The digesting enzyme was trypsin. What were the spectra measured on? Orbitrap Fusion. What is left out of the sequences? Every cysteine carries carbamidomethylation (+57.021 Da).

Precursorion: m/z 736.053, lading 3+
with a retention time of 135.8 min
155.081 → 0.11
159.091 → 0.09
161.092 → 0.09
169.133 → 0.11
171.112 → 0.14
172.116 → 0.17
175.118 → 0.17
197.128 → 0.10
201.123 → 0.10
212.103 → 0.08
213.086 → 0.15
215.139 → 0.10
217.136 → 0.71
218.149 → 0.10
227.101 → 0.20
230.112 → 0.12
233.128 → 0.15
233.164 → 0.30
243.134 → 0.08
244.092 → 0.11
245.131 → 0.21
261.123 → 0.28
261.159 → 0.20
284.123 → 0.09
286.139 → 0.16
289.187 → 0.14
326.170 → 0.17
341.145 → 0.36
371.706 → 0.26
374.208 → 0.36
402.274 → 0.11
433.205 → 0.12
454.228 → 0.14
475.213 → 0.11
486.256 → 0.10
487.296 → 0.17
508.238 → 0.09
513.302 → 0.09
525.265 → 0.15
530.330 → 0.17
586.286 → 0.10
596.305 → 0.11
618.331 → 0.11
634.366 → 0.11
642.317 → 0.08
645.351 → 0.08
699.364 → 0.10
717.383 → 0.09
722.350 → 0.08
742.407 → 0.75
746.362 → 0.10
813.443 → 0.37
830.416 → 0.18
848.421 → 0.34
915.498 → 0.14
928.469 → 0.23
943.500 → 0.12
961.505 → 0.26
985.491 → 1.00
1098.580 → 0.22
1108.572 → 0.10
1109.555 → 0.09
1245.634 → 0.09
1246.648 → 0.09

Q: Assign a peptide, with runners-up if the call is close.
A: {"MIETPYLLFLGDAPDQLAAK": "99%"}

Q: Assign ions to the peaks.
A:
LG internal 171.112
y2-NH3 201.123
PD internal 213.086
IE-CO internal 215.139
a2 217.136
y2 218.149
PY-CO internal 233.128
LF-CO internal 233.164
IE internal 243.134
DQ internal 244.092
b2 245.131
PY internal 261.123
LF internal 261.159
DAP internal 284.123
LGD internal 286.139
y3 289.187
PDQ internal 341.145
y7²⁺ 371.706
PYL internal 374.208
y4 402.274
FLGD internal 433.205
PDQL internal 454.228
b4 475.213
y5-NH3 513.302
PDQLA internal 525.265
y5 530.330
PDQLAA internal 596.305
y6 645.351
y7 742.407
y8 813.443
b7-H2O 830.416
b7 848.421
y9 928.469
b8-H2O 943.500
b8 961.505
y10 985.491
y11 1098.580
b9 1108.572
y12 1245.634
y12 M+1 1246.648

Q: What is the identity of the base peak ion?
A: That peak, m/z 985.491, is y10: the last 10 residues (GDAPDQLAAK), charge 1+.

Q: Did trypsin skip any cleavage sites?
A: No site was missed.

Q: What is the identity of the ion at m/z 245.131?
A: m/z 245.131 is due to b2, that is, the first 2 residues (MI), charge 1+.